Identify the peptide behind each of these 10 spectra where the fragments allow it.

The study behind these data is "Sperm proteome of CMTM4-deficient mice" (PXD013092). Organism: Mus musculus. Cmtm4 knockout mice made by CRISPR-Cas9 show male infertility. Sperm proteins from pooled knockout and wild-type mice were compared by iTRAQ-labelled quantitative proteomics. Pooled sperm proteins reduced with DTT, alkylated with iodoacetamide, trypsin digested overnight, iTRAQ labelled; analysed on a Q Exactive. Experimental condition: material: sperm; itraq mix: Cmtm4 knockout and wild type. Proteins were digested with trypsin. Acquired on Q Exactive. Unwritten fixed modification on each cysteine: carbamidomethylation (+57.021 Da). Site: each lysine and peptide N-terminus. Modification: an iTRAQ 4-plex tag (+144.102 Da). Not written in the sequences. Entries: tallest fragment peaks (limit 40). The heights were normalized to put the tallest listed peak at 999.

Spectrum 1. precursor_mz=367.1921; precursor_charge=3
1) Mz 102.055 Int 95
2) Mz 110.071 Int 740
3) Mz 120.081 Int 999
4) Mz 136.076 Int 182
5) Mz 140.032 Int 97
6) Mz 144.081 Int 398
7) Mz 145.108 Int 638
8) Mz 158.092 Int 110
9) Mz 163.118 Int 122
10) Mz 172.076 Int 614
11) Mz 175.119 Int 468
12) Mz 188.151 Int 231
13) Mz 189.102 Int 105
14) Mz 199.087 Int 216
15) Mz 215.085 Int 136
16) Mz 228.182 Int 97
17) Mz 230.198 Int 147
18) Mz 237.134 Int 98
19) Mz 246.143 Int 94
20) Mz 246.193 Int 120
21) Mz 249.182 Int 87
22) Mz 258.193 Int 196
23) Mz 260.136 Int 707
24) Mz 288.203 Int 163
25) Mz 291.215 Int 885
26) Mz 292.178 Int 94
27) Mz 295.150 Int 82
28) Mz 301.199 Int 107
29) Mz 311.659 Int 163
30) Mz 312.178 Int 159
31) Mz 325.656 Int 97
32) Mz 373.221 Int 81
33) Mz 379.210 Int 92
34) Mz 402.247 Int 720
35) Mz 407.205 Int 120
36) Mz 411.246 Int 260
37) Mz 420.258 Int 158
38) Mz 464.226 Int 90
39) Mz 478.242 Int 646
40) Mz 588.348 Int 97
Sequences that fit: unassigned

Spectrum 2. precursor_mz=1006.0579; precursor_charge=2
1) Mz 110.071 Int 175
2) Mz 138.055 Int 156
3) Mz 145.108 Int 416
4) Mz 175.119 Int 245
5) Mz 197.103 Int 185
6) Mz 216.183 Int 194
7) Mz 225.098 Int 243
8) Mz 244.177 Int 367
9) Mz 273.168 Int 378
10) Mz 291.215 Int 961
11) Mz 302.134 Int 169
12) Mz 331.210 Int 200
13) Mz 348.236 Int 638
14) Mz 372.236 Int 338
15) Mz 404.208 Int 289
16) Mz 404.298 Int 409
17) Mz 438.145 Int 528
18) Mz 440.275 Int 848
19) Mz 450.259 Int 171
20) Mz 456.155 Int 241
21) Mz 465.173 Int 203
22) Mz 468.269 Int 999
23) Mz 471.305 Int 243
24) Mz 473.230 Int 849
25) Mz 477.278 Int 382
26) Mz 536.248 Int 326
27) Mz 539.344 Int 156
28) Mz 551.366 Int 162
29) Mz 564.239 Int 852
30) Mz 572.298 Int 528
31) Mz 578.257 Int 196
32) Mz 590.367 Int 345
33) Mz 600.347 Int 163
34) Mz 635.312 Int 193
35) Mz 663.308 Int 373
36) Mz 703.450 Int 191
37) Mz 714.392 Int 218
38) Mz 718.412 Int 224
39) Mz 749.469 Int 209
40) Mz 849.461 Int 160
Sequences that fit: no reliable match

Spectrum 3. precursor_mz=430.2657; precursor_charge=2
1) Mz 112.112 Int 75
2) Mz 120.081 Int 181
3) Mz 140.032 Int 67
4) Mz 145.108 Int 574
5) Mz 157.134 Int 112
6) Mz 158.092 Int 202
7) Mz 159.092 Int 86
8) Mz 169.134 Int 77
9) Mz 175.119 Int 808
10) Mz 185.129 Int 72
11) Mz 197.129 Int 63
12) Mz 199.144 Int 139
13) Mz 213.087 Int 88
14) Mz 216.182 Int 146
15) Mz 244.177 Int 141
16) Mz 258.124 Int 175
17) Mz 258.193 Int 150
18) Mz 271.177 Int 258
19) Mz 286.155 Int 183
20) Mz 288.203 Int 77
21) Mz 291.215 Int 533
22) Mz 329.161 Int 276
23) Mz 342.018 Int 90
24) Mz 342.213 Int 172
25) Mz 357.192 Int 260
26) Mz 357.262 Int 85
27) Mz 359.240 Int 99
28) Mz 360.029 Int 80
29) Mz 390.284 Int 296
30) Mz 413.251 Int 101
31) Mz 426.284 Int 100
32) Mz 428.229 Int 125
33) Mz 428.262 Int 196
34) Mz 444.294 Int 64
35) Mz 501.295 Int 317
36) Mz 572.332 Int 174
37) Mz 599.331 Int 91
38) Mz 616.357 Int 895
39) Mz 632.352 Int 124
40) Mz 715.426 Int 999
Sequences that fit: no confident match

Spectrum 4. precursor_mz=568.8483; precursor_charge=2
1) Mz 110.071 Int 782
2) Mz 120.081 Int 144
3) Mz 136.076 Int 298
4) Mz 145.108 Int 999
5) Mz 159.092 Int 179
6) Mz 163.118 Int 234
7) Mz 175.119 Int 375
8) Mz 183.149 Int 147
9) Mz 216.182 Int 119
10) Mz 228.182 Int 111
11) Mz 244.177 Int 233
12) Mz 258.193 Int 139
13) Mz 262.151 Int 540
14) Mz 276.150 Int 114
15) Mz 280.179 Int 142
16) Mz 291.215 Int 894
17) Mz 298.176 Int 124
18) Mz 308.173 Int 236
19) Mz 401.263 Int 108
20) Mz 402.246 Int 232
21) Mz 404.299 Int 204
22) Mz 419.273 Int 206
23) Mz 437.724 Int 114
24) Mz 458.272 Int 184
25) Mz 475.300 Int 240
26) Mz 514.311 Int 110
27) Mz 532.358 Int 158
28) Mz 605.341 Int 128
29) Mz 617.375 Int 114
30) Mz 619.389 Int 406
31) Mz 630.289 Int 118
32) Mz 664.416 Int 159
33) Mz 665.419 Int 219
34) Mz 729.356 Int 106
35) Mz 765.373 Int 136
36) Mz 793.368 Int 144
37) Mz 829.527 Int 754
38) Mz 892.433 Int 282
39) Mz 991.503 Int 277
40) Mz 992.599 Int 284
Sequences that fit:
1. YPLSLQK (confidence 85%)
2. something else (confidence 15%)
Chemical formula: C48[13C]6H89N11[15N]2O13 | Calculated monoisotopic mass: 1135.6845 Da | Precursor mass error: -2.1 ppm | Matched intensity: 45%
Peaks accounted for: tag ion = 145.108, y1 = 291.215, y6 = 829.527, y4 = 619.389, Imm-Y = 136.076, b1 = 308.173, y2-17 = 402.246, y2 = 419.273, y3 = 532.358, a1 = 280.179, b4 = 605.341, int PLS = 298.176, y2-18 = 401.263

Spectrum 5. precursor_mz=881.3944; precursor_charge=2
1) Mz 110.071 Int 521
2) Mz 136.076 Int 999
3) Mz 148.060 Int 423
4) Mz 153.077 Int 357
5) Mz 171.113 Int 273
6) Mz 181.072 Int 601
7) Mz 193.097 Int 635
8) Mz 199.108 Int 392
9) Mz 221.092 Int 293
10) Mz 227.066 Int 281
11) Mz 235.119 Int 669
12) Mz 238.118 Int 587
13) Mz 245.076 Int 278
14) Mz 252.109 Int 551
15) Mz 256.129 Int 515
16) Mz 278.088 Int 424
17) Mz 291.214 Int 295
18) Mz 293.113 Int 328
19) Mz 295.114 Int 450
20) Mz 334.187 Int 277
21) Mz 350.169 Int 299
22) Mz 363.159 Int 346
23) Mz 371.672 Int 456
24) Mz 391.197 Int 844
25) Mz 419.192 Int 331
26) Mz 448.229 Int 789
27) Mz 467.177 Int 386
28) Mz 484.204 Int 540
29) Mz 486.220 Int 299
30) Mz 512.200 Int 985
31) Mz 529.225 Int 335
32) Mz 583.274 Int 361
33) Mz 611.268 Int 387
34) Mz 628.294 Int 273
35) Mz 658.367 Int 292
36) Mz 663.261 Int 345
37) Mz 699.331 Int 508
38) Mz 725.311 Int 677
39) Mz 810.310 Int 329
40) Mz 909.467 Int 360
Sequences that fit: no peptide assigned

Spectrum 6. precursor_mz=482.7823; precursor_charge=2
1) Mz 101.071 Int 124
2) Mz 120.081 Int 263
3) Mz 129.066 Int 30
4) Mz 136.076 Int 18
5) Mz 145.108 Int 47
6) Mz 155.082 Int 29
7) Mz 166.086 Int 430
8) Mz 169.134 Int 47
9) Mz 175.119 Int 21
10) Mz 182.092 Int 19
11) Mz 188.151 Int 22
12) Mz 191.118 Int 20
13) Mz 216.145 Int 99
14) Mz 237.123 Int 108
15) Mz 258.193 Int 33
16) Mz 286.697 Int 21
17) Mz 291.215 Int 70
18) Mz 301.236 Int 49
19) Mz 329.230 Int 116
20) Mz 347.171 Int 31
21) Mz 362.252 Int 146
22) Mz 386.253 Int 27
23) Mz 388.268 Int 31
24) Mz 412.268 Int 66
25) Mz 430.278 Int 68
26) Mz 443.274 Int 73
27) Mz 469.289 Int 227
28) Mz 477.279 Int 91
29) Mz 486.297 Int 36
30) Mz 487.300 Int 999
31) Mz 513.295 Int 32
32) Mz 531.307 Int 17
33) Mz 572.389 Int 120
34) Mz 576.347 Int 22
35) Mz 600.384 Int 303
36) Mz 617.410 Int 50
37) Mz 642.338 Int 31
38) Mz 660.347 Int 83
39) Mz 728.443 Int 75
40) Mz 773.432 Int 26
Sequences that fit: none found

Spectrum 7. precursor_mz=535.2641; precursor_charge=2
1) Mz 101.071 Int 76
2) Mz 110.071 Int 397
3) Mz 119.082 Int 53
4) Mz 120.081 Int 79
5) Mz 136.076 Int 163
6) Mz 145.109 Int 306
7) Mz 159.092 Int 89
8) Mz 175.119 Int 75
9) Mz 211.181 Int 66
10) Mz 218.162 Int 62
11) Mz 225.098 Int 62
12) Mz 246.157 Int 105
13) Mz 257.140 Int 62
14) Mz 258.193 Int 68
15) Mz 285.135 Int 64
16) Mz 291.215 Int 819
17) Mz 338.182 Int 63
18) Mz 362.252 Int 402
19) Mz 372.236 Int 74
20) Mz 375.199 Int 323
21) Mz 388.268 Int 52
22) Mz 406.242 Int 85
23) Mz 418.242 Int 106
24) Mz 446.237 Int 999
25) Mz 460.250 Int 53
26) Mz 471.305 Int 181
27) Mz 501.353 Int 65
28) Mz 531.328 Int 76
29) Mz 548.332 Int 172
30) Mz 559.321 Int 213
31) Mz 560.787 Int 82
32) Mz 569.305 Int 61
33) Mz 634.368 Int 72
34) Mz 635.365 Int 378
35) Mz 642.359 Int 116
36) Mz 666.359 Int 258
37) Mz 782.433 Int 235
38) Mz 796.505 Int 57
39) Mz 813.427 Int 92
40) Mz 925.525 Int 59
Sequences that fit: no reliable match

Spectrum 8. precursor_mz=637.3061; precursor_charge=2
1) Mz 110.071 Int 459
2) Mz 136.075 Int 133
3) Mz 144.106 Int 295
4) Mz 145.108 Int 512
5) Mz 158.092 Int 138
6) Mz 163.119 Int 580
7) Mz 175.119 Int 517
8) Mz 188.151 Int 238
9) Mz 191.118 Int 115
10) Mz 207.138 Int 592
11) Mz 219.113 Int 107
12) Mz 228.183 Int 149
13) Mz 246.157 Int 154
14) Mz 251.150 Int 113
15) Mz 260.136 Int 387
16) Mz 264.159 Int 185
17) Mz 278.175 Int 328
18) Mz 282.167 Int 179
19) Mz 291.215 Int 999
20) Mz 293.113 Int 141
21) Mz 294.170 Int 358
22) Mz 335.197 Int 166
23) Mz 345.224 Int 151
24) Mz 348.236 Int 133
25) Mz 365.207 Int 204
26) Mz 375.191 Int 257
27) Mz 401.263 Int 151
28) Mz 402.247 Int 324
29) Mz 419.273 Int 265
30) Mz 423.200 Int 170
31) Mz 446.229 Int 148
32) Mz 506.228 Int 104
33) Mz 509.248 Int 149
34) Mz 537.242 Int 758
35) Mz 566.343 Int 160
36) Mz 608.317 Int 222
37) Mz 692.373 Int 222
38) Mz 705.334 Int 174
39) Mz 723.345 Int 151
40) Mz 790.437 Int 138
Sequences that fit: none found

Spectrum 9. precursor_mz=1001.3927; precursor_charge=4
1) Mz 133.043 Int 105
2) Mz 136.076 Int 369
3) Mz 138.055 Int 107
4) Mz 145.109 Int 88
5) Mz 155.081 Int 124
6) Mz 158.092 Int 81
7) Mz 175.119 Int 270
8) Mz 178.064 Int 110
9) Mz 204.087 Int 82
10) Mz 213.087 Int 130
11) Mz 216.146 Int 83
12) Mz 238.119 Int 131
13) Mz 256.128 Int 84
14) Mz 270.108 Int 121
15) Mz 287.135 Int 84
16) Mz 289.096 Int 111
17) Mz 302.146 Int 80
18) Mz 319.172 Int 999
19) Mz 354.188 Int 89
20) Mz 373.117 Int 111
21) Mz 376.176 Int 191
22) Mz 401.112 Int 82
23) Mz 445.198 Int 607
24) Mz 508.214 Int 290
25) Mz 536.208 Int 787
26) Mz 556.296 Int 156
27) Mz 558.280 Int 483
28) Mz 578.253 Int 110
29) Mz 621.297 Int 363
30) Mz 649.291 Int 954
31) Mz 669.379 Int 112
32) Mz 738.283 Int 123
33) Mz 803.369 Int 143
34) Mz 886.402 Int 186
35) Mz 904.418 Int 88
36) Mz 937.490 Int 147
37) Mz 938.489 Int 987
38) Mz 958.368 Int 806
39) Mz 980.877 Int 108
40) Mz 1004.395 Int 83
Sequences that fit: unidentified

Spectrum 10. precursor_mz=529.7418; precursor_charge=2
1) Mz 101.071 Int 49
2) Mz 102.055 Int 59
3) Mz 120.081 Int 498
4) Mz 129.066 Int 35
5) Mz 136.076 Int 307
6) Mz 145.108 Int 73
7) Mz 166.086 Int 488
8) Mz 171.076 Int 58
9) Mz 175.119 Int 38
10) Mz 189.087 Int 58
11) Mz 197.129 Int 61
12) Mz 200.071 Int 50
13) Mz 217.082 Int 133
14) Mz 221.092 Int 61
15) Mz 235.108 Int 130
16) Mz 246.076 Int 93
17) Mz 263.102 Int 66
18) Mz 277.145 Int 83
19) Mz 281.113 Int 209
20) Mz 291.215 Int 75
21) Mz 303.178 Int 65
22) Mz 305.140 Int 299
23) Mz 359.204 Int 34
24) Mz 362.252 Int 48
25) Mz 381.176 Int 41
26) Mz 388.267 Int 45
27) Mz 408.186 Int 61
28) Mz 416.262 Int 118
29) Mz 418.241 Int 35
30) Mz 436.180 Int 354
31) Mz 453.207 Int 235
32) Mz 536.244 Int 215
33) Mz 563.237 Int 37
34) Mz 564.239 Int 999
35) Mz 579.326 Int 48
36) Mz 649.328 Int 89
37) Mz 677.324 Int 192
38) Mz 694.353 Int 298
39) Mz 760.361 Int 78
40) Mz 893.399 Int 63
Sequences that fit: no confident match